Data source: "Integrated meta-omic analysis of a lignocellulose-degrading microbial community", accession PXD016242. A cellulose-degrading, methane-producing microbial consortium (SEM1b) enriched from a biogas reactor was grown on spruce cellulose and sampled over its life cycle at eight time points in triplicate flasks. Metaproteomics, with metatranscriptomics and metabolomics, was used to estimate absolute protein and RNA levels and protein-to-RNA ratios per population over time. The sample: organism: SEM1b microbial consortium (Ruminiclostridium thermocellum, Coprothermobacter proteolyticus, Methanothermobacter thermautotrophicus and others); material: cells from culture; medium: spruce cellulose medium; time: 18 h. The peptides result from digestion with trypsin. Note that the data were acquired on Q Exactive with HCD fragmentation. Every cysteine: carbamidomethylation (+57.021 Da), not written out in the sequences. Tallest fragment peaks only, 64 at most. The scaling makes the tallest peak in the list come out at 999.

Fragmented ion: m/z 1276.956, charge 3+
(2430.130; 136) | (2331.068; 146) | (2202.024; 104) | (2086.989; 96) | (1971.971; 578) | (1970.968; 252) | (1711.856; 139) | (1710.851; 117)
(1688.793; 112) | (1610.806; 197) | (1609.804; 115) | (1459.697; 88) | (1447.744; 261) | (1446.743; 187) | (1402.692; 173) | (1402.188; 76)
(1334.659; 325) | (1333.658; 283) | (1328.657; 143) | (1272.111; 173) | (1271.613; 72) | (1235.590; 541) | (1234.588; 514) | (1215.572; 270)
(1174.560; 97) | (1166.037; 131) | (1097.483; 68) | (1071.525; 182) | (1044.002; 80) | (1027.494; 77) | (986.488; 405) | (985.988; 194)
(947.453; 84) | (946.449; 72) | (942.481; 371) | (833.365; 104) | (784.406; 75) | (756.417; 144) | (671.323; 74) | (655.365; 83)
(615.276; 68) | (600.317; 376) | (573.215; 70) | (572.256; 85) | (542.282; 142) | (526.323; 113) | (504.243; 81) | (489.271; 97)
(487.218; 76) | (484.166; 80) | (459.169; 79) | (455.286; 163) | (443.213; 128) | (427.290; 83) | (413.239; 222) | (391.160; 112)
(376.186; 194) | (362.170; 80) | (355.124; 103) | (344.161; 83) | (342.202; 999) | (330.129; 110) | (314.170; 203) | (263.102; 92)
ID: unassigned
Precursor neutral mass: 3827.846 Da